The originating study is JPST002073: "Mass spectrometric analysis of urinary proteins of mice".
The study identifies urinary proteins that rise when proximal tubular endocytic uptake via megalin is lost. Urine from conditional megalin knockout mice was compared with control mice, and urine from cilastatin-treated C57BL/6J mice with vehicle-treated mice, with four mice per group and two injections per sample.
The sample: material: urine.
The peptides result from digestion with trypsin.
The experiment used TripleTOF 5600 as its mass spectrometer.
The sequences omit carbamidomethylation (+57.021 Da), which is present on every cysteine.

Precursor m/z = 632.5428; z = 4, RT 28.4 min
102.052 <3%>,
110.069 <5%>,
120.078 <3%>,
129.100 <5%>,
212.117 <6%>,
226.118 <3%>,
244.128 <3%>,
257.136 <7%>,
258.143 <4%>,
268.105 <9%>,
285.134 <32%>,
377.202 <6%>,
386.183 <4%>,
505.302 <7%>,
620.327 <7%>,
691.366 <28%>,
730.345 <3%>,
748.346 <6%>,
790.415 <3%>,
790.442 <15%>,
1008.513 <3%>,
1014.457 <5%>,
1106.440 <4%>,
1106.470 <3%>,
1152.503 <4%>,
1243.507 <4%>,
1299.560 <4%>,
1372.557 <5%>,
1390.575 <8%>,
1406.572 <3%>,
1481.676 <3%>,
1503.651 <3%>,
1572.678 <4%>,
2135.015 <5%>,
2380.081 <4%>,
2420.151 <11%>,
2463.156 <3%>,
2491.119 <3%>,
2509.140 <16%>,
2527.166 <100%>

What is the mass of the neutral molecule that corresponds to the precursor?
Result 2526.142 Da; calc: (m/z − 1.00728) × 4.

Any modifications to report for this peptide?
Yes, the peptide carries oxidation on M14.

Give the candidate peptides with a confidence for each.
FHTVRDEECSELSM[+15.9949]VADKTEK
Confidence: 99%

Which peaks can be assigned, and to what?
377.202  y3
505.302  y4
620.327  y5
691.366  y6
790.442  y7
748.346  y19^3
2380.081  y20
285.134  b2
386.183  b3
1014.457  b8
1390.575  b11
1503.651  b12
258.143  y2-18
1243.507  b10-18
1372.557  b11-18
1572.678  b13-18
257.136  a2
2527.166  p
244.128  DK internal
110.069  immonium H
120.078  immonium F